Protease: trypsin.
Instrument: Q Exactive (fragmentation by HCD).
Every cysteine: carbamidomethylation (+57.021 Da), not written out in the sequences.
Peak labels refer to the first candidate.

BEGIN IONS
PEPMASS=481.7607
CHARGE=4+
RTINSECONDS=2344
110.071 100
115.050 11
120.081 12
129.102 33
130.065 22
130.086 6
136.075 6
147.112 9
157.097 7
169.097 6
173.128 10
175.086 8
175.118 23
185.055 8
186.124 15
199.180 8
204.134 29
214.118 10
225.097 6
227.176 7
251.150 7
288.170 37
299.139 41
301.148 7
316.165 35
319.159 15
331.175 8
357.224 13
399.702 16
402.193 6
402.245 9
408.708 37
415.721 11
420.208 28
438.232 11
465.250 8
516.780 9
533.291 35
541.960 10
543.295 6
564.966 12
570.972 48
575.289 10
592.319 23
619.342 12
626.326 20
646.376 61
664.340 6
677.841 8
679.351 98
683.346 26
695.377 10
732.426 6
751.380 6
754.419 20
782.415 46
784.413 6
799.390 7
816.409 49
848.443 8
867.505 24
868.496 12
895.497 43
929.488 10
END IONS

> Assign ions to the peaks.
110.07: H immonium
679.35: y(5)
816.41: y(6)
570.97: y(15)(3+)
408.71: y(6)(2+)
129.10: GV-CO internal
592.32: y(4)
175.12: y(1)
399.70: y(6)-H2O(2+)
186.12: a(3)
357.22: SLR internal
115.05: b(2)
214.12: b(3)
575.29: y(4)-NH3
929.49: y(7)
541.96: y(14)(3+)
402.25: y(3)
465.25: y(7)(2+)
677.84: y(12)(2+)
331.18: y(5)-H2O(2+)
157.10: GV internal
251.15: IH internal
799.39: y(6)-NH3
301.15: b(4)
543.30: y(9)(2+)
225.10: HS internal

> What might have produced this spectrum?
#1 GGVSLRPGDGVIHSW(+3.99)LNR	90%

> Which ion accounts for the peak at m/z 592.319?
At m/z 592.319 the ion is y(4), which denotes the last 4 residues (WLNR), charge 1+.